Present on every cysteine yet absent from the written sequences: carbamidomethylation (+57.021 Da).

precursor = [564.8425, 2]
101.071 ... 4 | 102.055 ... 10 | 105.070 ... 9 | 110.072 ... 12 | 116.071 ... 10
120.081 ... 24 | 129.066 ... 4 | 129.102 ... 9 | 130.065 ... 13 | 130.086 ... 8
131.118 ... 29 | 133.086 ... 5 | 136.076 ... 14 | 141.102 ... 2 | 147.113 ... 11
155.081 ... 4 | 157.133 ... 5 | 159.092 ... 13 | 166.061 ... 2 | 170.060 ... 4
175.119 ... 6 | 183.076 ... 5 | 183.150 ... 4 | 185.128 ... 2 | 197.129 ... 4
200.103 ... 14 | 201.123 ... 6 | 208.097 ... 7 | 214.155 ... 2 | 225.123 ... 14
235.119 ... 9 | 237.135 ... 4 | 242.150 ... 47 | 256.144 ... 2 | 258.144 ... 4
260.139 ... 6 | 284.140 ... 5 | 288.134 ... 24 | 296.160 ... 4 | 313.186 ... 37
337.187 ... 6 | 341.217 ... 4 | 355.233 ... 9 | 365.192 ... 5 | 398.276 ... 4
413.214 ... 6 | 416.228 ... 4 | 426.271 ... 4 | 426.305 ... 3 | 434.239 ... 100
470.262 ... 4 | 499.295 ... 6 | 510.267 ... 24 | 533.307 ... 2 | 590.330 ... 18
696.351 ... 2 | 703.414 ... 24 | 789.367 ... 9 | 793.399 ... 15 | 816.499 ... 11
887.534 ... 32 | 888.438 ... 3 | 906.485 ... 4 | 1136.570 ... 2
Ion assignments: 147.113 (y1 +K), 533.307 (y4 +CLL), 590.330 (y5 +G), 703.414 (y6 +L), 816.499 (y7 +L), 887.534 (y8 +A), 242.150 (b2 +IQ), 313.186 (b3 +A), 426.271 (b4 +L), 129.102 (y1-H2O), 130.086 (y1-NH3), 225.123 (b2-NH3), 296.160 (b3-NH3), 214.155 (a2), 398.276 (a4), 355.233 (internal ALLG), 101.071 (imm Q)
Peptide call: IQALLGCLLK (99%)
PTMs: only the fixed ones; Elemental formula: C51H93N13O13S; Monoisotopic mass: 1127.6737 Da; Error: -2.8 ppm; Source protein: Fat storage-inducing transmembrane protein 1 (FITM1, A5D6W6); Residues: 17-26; Protein's organism: Homo sapiens

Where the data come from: Origin (species): Homo sapiens. Recorded for this sample: extract: depleted plasma, basic reversed-phase peptide fraction; fraction: 2. Protease used: trypsin. Fragmentation mode: HCD.